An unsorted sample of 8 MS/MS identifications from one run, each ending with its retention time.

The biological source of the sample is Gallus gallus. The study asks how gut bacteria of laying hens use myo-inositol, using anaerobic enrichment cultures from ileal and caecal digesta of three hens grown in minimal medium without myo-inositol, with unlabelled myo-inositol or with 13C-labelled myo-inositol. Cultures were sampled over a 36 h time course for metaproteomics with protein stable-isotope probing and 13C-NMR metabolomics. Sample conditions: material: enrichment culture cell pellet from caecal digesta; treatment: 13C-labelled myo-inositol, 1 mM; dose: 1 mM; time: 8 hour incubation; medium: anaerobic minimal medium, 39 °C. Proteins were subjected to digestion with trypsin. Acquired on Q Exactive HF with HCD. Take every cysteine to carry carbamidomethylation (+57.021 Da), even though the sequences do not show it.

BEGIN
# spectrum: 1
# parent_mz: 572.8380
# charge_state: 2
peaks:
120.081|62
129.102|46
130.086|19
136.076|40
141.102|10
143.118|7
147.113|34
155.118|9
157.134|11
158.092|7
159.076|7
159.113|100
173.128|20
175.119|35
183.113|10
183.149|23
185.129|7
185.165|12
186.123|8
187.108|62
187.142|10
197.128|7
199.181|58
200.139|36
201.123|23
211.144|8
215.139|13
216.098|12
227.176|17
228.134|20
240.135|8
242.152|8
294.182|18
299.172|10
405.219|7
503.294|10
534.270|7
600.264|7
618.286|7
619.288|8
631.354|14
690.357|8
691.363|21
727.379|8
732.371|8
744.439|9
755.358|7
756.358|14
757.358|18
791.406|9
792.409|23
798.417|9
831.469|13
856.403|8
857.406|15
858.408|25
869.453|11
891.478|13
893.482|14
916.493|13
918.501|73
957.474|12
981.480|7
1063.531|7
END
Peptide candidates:
1. LISSLQTGIGR [confident]
Marked peaks: 158.09 [y1-NH3]; 175.12 [y1]; 199.18 [a2]; 227.18 [b2]; 228.13 [internal GIG]; 503.29 [y5]; 631.35 [y6]; 744.44 [y7]; 831.47 [y8]; 918.50 [y9]
Recorded at 25.5 min

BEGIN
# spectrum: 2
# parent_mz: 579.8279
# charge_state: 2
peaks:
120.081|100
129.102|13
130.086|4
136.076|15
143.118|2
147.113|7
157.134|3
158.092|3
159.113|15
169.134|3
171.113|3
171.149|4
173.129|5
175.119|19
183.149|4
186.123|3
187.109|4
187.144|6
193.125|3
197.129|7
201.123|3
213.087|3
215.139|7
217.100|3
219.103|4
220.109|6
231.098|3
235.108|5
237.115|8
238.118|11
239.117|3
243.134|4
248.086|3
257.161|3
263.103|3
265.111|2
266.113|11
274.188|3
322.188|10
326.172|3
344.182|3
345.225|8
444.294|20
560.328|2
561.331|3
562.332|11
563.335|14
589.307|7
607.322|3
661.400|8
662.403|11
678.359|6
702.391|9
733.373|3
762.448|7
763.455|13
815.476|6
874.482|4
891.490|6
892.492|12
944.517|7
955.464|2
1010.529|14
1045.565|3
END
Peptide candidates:
1. LTELLNSNVR [confident]
Marked peaks: 158.09 [y1-NH3]; 175.12 [y1]; 187.14 [a2]; 197.13 [b2-H2O]; 215.14 [b2]; 257.16 [y2-NH3]; 274.19 [y2]; 326.17 [b3-H2O]; 344.18 [b3]; 589.31 [y5]; 702.39 [y6]; 815.48 [y7]; 944.52 [y8]; 1045.57 [y9]
Recorded at 24.6 min

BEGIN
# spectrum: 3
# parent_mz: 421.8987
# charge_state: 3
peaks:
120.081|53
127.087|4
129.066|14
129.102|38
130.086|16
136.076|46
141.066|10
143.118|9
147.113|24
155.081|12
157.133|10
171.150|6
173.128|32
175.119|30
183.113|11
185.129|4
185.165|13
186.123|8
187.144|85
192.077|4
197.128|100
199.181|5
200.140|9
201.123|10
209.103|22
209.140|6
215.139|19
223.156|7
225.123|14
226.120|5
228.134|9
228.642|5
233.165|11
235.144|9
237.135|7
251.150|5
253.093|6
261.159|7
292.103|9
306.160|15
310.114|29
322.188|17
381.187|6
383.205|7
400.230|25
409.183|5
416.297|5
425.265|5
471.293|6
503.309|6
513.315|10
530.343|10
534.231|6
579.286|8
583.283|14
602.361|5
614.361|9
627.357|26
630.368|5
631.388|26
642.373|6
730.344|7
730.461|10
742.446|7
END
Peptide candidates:
1. (-17.03)-QLGDHVTNLRK [confident]
Marked peaks: 129.10 [y1-H2O]; 130.09 [y1-NH3]; 147.11 [y1]; 197.13 [a2]; 200.14 [y3-NH3²⁺]; 225.12 [b2]; 310.11 [internal GDH]; 409.18 [internal GDHV]; 416.30 [y3]; 513.32 [y4-NH3]; 530.34 [y4]; 534.23 [b5]; 614.36 [y5-NH3]; 631.39 [y5]; 730.46 [y6]
Recorded at 18.5 min

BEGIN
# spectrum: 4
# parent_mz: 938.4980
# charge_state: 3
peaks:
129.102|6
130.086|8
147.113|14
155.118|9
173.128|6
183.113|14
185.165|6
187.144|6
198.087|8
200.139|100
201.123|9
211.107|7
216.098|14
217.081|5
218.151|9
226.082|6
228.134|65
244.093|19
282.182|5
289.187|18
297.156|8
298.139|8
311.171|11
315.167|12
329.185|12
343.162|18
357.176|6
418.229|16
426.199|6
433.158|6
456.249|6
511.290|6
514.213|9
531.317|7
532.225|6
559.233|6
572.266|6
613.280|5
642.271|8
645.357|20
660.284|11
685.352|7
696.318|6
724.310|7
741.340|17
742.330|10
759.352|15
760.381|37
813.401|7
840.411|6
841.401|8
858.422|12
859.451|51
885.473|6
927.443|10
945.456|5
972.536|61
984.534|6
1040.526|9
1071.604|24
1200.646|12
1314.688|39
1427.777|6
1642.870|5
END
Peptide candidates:
1. NLSEDTVVSILNTINEVIVDNLEAAK [confident]
Marked peaks: 129.10 [y1-H2O]; 130.09 [y1-NH3]; 147.11 [y1]; 198.09 [internal NT-H2O]; 200.14 [a2]; 201.12 [y2-NH3]; 211.11 [b2-NH3]; 216.10 [internal NT]; 217.08 [internal SE]; 218.15 [y2]; 226.08 [internal NE-H2O]; 228.13 [b2]; 244.09 [internal NE]; 289.19 [y3]; 297.16 [b3-H2O]; 298.14 [b3-NH3]; 311.17 [internal LNT-H2O]; 315.17 [b3]; 329.19 [internal LNT]; 343.16 [internal NEV]; 357.18 [internal INE]; 418.23 [y4]; 426.20 [b4-H2O]; 433.16 [internal SEDT]; 456.25 [internal INEV]; 531.32 [y5]; 559.23 [b5]; 642.27 [b6-H2O]; 645.36 [y6]; 660.28 [b6]; 741.34 [b7-H2O]; 742.33 [b7-NH3]; 759.35 [b7]; 760.38 [y7]; 840.41 [b8-H2O]; 841.40 [b8-NH3]; 858.42 [b8]; 859.45 [y8]; 927.44 [b9-H2O]; 945.46 [b9]; 972.54 [y9]; 1040.53 [b10-H2O]; 1071.60 [y10]; 1200.65 [y11]; 1314.69 [y12]; 1427.78 [y13]; 1642.87 [y15]
Recorded at 53.7 min

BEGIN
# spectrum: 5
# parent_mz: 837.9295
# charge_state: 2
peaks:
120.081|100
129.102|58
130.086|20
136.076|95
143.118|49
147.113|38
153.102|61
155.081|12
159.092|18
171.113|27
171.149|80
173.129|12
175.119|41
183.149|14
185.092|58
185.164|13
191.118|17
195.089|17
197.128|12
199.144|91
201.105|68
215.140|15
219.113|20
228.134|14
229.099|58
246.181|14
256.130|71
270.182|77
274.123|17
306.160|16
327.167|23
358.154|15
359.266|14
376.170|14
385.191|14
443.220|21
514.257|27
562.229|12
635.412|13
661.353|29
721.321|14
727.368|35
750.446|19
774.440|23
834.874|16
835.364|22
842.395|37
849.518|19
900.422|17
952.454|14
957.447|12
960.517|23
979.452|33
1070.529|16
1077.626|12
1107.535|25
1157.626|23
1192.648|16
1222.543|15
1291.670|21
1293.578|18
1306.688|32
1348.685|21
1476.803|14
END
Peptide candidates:
1. (+42.01)-AAAAGPSFWLGNETLK [confident]
Marked peaks: 120.08 [immonium F]; 129.10 [y1-H2O]; 130.09 [y1-NH3]; 147.11 [y1]; 159.09 [immonium W]; 185.09 [b2]; 228.13 [a3]; 256.13 [b3]; 327.17 [b4]; 661.35 [y6]; 774.44 [y7]; 960.52 [y8]; 1291.67 [y11]; 1348.69 [y12]
Recorded at 43.6 min

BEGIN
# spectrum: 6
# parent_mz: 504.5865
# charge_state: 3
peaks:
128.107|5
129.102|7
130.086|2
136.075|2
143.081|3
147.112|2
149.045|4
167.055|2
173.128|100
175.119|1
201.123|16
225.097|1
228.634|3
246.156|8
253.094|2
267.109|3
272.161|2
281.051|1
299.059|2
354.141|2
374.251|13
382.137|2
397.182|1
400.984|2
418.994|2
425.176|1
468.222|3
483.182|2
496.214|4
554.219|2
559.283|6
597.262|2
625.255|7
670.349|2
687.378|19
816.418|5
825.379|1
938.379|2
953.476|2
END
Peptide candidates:
1. SIAATDHEPTDARK [confident]
Marked peaks: 129.10 [y1-H2O]; 130.09 [y1-NH3]; 143.08 [internal AA]; 147.11 [y1]; 173.13 [a2]; 201.12 [b2]; 225.10 [internal DH-CO]; 253.09 [internal DH]; 267.11 [internal HE]; 272.16 [b3]; 354.14 [internal TDH]; 374.25 [y3]; 382.14 [internal DHE]; 425.18 [internal ATDH]; 483.18 [internal TDHE]; 670.35 [y6-NH3]; 687.38 [y6]; 816.42 [y7]; 825.38 [b8]; 953.48 [y8]
Recorded at 11.7 min

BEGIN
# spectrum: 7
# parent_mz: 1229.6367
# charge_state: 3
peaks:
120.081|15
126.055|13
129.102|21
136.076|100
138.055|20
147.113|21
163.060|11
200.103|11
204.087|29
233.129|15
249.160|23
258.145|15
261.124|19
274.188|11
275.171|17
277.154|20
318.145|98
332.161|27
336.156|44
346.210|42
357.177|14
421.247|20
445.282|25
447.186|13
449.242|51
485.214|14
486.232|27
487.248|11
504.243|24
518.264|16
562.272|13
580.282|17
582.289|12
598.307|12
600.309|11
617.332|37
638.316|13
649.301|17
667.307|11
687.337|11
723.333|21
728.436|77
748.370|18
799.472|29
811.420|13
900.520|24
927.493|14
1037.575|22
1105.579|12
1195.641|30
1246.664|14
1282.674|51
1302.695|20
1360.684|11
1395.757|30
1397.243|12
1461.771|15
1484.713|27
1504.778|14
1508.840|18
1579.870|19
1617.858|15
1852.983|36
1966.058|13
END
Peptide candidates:
1. ATYLMSVETAQGLLNEIGSEALLSGTHTAPSVVAQK [confident]
Marked peaks: 129.10 [y1-H2O]; 136.08 [immonium Y]; 147.11 [y1]; 200.10 [internal AQ]; 249.16 [internal YL-CO]; 258.15 [y2-NH3]; 275.17 [y2]; 277.15 [internal YL]; 318.15 [b3-H2O]; 332.16 [internal LMS]; 336.16 [b3]; 346.21 [y3]; 357.18 [internal LNE]; 421.25 [a4]; 445.28 [y4]; 449.24 [b4]; 562.27 [b5-H2O]; 580.28 [b5]; 649.30 [b6-H2O]; 667.31 [b6]; 728.44 [y7]; 748.37 [b7-H2O]; 799.47 [y8]; 900.52 [y9]; 1037.58 [y10]; 1195.64 [y12]; 1246.66 [y25²⁺]; 1282.67 [y13]; 1395.76 [y14]; 1508.84 [y15]; 1579.87 [y16]; 1852.98 [y19]; 1966.06 [y20]
Recorded at 48.5 min

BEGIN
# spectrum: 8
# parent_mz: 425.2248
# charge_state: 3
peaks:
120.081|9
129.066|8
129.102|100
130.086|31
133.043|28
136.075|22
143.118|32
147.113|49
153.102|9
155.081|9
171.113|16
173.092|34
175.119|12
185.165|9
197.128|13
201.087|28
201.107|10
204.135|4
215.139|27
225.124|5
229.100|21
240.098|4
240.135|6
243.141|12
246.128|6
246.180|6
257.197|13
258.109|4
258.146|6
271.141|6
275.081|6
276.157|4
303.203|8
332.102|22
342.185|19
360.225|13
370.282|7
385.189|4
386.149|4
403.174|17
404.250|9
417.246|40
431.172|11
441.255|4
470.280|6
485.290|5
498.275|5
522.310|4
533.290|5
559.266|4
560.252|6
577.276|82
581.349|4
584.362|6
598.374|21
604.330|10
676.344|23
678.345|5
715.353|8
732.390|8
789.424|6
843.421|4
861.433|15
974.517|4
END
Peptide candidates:
1. VAEIEQAEKEK [confident]
Marked peaks: 129.10 [y1-H2O]; 130.09 [y1-NH3]; 143.12 [a2]; 147.11 [y1]; 153.10 [b2-H2O]; 171.11 [b2]; 258.15 [y2-H2O]; 276.16 [y2]; 404.25 [y3]; 533.29 [y4]; 604.33 [y5]; 732.39 [y6]; 843.42 [y7-H2O]; 861.43 [y7]; 974.52 [y8]
Probable co-eluting peptide: KKPMLVCGGGVK/3 at m/z 425.24, with 246.18 [y2]; 257.20 [b2]; 303.20 [y3]; 360.23 [y4]; 417.25 [y5]; 485.29 [b4]; 577.28 [y6]; 598.37 [b5]; 676.34 [y7]; 789.42 [y8]
Recorded at 13.6 min